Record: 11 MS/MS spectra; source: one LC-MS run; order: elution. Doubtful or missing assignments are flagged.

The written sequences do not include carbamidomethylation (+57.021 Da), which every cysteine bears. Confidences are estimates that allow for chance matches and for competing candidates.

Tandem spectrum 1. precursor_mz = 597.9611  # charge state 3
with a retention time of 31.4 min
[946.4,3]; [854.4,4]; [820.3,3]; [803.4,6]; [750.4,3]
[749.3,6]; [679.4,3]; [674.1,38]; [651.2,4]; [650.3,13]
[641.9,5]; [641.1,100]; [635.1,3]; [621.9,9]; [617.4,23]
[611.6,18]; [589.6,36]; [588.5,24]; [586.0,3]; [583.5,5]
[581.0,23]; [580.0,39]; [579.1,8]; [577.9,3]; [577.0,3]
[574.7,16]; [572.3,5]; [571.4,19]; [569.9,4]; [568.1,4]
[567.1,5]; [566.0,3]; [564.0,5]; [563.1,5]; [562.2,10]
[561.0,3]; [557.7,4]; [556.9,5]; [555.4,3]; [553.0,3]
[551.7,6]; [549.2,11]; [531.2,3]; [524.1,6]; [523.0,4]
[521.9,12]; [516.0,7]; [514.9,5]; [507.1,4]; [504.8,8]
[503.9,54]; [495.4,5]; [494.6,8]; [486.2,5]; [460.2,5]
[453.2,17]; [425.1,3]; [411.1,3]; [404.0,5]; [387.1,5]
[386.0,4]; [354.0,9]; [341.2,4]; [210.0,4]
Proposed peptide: SKDIEETPAAVTDASEK via the M+1 peak
Estimated confidence: high, 85%
Explained peaks: y5 at 549.2; y6 at 650.3; y7 at 749.3; y8 at 820.3; y10++ at 494.6; y13++ at 674.1; b7 at 803.4; b10++ at 521.9; b11++ at 571.4; b12++ at 621.9; b13++ at 679.4; y5-H2O at 531.2; b11-H2O++ at 562.2; y6 13C at 651.2; y7 13C at 750.4

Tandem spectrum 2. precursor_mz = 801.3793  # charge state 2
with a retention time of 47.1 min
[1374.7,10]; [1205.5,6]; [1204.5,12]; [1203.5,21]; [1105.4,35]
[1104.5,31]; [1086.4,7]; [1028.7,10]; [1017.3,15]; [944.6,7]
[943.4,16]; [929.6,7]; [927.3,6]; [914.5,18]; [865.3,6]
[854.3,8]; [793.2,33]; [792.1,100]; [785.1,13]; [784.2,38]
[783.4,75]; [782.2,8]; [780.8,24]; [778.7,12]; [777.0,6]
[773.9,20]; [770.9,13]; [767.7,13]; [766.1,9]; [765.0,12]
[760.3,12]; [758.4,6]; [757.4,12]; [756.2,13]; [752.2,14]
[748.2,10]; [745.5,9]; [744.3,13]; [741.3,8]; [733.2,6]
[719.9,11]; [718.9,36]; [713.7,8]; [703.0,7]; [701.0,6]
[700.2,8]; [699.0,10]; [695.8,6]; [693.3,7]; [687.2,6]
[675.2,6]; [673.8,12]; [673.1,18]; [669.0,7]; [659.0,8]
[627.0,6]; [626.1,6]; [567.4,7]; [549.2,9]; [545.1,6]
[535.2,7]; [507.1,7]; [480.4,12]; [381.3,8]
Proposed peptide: QVGLVSYNYEEDGK via the M+1 peak
Estimated confidence: high, 90%
Explained peaks: y7 at 854.3; y8 at 1017.3; y9 at 1104.5; y10 at 1203.5; y11++ at 659.0; y12++ at 687.2; y9-H2O at 1086.4; b4-NH3 at 381.3; b5-NH3 at 480.4; b6-NH3 at 567.4; precursor-H2O++ at 792.1; y10 13C at 1204.5

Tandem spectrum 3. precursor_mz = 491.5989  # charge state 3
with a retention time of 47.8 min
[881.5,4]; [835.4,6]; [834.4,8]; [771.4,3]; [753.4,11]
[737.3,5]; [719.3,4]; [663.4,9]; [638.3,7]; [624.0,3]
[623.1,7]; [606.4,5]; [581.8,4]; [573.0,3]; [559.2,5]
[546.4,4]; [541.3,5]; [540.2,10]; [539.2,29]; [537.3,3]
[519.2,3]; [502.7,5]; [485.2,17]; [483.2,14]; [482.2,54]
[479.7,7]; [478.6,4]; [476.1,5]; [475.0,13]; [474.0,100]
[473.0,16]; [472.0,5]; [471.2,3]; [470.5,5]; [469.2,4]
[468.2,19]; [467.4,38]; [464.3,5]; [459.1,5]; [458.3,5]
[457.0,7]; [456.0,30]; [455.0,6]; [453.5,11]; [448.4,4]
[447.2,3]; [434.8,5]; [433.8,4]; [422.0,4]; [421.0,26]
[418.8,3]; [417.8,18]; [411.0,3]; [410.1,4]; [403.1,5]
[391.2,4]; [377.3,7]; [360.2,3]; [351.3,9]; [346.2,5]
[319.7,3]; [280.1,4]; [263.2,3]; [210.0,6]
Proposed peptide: KGGLYSLDVASAYK via the M+1 peak
Estimated confidence: very high, 99%
Explained peaks: y4 at 468.2; y5 at 539.2; y6 at 638.3; y7 at 753.4; y7++ at 377.3; y8++ at 433.8; b5 at 519.2; b7++ at 360.2; b8 at 834.4; b8++ at 417.8; b9++ at 467.4; b11++ at 546.4; b12++ at 581.8; b7-H2O++ at 351.3; b13++ or y13-H2O++ at 663.4; precursor-H2O+++ at 485.2; y4 13C at 469.2; y5 13C at 540.2

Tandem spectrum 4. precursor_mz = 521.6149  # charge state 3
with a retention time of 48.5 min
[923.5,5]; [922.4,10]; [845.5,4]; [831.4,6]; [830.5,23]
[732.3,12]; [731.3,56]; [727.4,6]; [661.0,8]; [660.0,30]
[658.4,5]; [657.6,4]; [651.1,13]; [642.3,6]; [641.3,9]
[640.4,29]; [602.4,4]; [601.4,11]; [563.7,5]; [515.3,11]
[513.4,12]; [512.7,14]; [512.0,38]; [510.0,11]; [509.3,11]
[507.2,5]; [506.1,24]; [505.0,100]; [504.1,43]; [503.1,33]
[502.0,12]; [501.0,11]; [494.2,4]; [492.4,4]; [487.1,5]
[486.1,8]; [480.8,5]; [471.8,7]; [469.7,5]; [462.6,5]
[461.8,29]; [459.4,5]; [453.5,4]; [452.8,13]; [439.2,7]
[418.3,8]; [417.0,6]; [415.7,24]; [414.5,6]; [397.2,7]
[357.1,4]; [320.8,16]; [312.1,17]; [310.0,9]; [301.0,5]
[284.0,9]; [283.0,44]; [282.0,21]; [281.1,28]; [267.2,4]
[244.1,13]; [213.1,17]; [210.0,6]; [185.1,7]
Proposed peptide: FKPVFDTSPAIDPK via the M+1 peak
Estimated confidence: very high, 99%
Explained peaks: y2 at 244.1; y6 at 640.4; y6++ at 320.8; y7 at 727.4; b7++ at 418.3; b8 at 922.4; b8++ at 461.8; b12++ at 660.0; b5-H2O at 601.4; b8-H2O++ at 452.8; precursor-H2O+++ at 515.3; y6 13C at 641.3; b8 13C at 923.5

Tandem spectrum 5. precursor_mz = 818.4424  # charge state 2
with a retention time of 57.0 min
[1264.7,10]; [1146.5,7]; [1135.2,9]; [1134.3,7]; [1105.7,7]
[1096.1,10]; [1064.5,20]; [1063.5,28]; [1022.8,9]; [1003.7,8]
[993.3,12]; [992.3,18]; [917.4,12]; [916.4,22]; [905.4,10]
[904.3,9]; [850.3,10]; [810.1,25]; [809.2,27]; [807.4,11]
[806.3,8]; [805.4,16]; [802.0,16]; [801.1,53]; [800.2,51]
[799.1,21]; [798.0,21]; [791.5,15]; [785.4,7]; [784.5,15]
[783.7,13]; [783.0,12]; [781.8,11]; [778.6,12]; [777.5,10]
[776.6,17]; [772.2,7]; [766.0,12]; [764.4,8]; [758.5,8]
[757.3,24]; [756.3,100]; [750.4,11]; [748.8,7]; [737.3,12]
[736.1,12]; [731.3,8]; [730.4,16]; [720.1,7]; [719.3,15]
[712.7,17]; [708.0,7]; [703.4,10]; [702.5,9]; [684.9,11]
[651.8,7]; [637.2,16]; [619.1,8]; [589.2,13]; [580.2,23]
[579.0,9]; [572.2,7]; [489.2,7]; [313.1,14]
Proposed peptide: KNESIFGELQTQLK via the M+1 peak
Estimated confidence: moderate, 75%
Explained peaks: y4 at 489.2; y6 at 730.4; y8 at 916.4; y9 at 1063.5; b5 at 572.2; b6 at 719.3; b8 at 905.4; b10 at 1146.5; y6 13C at 731.3; y8 13C at 917.4; y9 13C at 1064.5

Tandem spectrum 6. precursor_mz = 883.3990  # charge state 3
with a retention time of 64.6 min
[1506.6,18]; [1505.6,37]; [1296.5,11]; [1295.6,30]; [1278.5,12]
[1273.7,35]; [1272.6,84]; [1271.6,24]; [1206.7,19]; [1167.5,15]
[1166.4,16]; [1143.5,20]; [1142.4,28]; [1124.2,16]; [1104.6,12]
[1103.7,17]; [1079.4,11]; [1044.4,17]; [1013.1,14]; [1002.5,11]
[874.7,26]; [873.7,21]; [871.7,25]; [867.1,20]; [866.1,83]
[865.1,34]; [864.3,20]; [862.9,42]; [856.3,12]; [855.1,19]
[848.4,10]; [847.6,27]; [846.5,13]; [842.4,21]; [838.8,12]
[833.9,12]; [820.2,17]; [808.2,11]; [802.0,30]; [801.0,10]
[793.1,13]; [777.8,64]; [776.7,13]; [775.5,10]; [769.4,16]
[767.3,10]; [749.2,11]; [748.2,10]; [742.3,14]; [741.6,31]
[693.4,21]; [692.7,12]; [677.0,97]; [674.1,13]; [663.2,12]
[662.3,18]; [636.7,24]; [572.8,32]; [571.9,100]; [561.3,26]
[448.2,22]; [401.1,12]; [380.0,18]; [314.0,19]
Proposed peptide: SELLDDNTDYEPLPGGEQICPER via the M+1 peak
Estimated confidence: high, 90%
Explained peaks: y3 at 401.1; y4 at 561.3; y5 at 674.1; y10 at 1142.4; y10++ at 571.9; y12++ at 677.0; y13++ at 741.6; b10 at 1166.4; b11 at 1295.6; b13 at 1505.6; b14++ at 802.0; b19++ at 1044.4; b20++ at 1124.2; y22-H2O++ at 1271.6; b14-H2O++ at 793.1; y10 13C at 1143.5; b10 13C at 1167.5; b11 13C at 1296.5; b13 13C at 1506.6

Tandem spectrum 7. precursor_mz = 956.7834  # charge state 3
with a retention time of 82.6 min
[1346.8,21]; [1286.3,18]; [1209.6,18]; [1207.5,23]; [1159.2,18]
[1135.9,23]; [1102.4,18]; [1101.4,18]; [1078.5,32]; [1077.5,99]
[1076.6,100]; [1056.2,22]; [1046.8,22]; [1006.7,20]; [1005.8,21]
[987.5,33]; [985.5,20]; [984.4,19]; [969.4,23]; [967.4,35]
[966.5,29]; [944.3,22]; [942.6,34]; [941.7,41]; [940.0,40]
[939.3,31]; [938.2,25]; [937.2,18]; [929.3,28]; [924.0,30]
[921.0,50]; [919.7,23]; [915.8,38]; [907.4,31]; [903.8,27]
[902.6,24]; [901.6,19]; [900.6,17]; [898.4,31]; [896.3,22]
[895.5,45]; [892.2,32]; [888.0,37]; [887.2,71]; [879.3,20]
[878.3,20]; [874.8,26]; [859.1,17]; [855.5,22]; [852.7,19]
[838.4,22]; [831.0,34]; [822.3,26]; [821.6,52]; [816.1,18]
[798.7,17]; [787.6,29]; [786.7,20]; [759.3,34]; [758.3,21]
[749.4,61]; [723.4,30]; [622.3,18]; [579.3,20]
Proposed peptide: LPSPMGESAVDCASLGSMPDIEFTIGGK via the M+2 peak
Estimated confidence: low, 60%
Explained peaks: y6 at 622.3; y10 at 1076.6; y11 at 1207.5; y17++ at 892.2; b10 at 969.4; b15++ at 758.3; b19++ at 944.3; b15-H2O++ at 749.4; b17-H2O++ at 821.6; b18-H2O++ at 887.2

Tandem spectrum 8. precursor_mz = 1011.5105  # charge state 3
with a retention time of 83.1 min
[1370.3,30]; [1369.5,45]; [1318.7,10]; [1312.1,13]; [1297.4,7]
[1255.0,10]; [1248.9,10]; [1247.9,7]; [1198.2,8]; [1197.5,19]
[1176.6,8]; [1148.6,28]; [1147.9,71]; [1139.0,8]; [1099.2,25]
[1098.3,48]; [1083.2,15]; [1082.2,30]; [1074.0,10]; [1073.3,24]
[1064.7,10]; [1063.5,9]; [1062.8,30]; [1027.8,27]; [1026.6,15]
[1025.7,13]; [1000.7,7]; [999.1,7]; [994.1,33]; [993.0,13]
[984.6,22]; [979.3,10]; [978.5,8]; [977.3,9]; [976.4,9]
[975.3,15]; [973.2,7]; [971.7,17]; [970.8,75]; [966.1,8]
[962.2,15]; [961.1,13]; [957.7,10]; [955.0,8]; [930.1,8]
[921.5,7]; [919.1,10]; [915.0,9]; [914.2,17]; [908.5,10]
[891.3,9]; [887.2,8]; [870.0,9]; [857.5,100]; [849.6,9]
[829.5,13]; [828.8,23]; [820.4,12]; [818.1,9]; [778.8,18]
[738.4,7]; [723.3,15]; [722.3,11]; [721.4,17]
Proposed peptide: YMDNDVVAAIILGTGTNAAYVEHANAIPK via the M+1 peak
Estimated confidence: high, 95%
Explained peaks: y15++ at 778.8; y17++ at 857.5; y18++ at 914.2; y19++ at 970.8; y21++ at 1062.8; y22++ at 1098.3; y23++ at 1147.9; y24++ at 1197.5; y25++ at 1255.0; y26++ at 1312.1; y27++ at 1369.5; b6 at 738.4; b8 at 908.5; b9 at 979.3; b12 at 1318.7; b16++ at 818.1; b8-NH3 at 891.3

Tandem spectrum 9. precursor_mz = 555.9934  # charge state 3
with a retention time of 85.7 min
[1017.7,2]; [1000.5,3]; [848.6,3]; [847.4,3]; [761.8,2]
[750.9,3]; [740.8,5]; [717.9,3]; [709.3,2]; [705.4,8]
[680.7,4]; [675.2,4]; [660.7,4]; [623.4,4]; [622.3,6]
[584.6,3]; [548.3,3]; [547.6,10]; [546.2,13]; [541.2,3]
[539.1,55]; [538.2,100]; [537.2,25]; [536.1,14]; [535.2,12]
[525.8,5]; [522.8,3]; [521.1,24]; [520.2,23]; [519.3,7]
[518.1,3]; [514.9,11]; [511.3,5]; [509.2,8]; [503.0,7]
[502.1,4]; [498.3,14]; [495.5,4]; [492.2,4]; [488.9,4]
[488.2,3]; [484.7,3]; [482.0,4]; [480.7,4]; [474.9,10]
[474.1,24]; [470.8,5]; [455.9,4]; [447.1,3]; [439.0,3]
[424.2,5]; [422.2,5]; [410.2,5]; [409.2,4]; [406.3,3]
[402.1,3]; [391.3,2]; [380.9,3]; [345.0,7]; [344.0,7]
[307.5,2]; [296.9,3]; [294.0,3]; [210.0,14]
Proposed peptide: LAVTYLGELGLLQFK via the M+1 peak
Estimated confidence: high, 90%
Explained peaks: y2 at 294.0; y3 at 422.2; y4 at 535.2; y6 at 705.4; y8++ at 474.1; y13++ at 740.8; b5 at 548.3; b8 at 847.4; b10++ at 509.2; a5 at 520.2

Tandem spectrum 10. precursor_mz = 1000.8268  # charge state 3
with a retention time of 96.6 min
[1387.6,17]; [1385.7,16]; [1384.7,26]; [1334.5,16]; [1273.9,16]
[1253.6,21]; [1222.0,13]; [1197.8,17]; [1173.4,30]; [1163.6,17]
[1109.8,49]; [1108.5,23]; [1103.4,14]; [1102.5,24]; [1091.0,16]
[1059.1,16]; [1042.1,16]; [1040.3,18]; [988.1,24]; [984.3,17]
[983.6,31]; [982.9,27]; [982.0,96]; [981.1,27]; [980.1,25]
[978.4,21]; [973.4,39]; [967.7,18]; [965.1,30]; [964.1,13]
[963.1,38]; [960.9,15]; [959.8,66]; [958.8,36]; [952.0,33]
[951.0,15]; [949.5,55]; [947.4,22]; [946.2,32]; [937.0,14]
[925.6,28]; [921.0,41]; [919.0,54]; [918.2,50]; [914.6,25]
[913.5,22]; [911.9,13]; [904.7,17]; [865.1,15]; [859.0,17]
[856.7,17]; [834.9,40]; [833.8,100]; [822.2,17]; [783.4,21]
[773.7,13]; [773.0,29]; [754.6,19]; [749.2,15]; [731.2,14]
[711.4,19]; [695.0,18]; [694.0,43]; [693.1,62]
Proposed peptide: DVDLLNITSMACPALPLCPLAQTEAER via the M+2 peak
Estimated confidence: very low, 35%
Explained peaks: y12 at 1384.7; y12++ at 693.1; y15++ at 833.8; y20++ at 1108.5; y22++ at 1222.0; b7 at 783.4; b10 at 1102.5; b16++ at 856.7; b22++ at 1197.8; b10 13C at 1103.4; y12 13C at 1385.7

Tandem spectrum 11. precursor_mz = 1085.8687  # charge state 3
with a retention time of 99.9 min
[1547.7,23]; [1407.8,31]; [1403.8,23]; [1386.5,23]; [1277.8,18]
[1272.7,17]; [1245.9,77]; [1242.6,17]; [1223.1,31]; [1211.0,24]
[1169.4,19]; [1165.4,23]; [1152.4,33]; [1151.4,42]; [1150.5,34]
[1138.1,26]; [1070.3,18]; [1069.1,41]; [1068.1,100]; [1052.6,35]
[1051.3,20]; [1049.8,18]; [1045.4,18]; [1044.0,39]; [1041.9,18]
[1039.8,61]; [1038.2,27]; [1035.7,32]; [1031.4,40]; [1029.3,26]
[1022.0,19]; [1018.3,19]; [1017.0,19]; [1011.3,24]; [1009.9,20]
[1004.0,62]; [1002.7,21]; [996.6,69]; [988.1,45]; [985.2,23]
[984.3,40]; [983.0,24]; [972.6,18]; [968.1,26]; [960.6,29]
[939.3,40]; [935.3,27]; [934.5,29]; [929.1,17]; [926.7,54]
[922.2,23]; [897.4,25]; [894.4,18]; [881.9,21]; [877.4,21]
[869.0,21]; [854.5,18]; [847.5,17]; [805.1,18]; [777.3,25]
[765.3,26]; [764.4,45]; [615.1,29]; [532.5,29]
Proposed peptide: LAGFTPFLSAVDALNQCNAISEGIMTDELR via the M+2 peak
Estimated confidence: moderate, 80%
Lower-ranked matches: LAGFTPFLSAVDALN[+0.9840]QCNAISEGIMTDELR via the M+1 peak - very low, 5%
Deamidation and a 13C precursor both add about 1 Da.
Explained peaks for the first candidate: y6 at 764.4; y7 at 877.4; y10 at 1150.5; y14++ at 805.1; y15++ at 869.0; y18++ at 1018.3; b8 at 847.5; b14 at 1403.8; b18++ at 960.6; b20++ at 1052.6; b24++ at 1245.9; b13-H2O at 1272.7; b17-H2O++ at 894.4; y8 or b9 at 934.5; y6 13C at 765.3

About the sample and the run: The peptides result from digestion with trypsin. The method of fragmentation was CID. Fragment m/z values are accurate only to about 0.5.